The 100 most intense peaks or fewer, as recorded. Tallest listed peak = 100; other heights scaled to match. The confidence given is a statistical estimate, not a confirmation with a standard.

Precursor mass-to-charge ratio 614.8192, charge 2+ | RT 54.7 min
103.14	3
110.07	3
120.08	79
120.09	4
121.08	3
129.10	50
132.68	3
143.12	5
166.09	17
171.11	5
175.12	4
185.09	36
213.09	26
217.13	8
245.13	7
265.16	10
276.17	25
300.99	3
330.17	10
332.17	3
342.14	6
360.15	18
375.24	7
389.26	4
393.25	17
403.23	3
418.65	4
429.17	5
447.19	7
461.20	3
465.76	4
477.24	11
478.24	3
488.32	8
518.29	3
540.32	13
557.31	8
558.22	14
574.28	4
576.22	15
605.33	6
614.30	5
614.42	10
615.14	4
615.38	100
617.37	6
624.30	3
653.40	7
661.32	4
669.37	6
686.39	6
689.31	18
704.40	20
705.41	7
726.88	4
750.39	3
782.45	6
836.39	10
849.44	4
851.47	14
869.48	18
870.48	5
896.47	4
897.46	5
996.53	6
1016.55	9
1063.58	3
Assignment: DPFSEIFKVF (prob. 99%)
Mods: none; Molecular formula: C61H85N11O16; Monoisotopic mass: 1227.6176 Da; Mass error: +5.1 ppm; Share of listed intensity explained: 60%; Backbone bonds with an ion: 9 of 9; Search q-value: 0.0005; Observed mass: 1227.624 Da; Peptide ends: one end was not made by the enzyme
Annotated peaks:
120.08,imm(F)
121.08,imm(F) iso1
166.09,y1
185.09,a2
213.09,b2
217.13,int PF-CO
245.13,int PF
265.16,y2
276.17,int FK
330.17,int SEI
332.17,a3
342.14,b3-H2O
360.15,b3
375.24,y3-H2O
389.26,int IFK
393.25,y3
429.17,b4-H2O
447.19,b4
477.24,int FSEI
478.24,int FSEI iso1
488.32,int IFKV
540.32,y4
557.31,y9²⁺
558.22,b5-H2O
576.22,b5
653.40,y5
661.32,a6
689.31,b6
782.45,y6
836.39,b7
851.47,y7-H2O
869.48,y7
870.48,y7 iso1
1016.55,y8

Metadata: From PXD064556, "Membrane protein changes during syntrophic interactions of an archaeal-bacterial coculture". The study's record names Nitratidesulfovibrio vulgaris str. Hildenborough and Methanococcus maripaludis S2. Conditions of this sample: treatment: monoculture; material: whole cells; medium: CCMA medium, anaerobic, 37 °C; time: stationary phase. Cleaved with trypsin. Tandem mass spectra were obtained on Orbitrap Exploris 480 by means of HCD fragmentation.